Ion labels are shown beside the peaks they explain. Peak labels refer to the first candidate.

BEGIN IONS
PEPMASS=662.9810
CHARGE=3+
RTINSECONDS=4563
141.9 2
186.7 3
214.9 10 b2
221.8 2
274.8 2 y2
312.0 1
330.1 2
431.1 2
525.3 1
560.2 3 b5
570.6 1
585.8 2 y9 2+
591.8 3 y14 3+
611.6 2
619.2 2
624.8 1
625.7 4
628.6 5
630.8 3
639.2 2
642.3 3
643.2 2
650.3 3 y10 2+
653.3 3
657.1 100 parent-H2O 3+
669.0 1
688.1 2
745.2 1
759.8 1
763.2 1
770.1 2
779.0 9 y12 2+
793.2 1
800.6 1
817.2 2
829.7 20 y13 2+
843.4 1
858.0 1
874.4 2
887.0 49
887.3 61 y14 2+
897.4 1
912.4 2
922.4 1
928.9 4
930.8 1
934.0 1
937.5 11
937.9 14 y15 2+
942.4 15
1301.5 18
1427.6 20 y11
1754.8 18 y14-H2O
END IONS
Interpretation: LTDTEQEQFQELHLQK
Assignment confidence: 99%
Mods: none | Explained intensity: 63% | From protein: FwdE2: formlmethanofuran dehydrogenase, subunit E (fwdE2, K0NCV6) | Species: Desulfobacula toluolica | Observed mass: 1985.921 Da | Order taken from the database: Q8-L14, Q15-K16

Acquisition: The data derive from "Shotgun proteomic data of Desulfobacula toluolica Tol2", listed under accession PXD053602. Sampled organism(s): Desulfobacula toluolica Tol2. Sample details: strain: Tol2; material: cells. Protease used: trypsin. Acquired on Bruker Daltonics amaZon series. Fragments were measured at unit resolution, so match them within 0.5 m/z.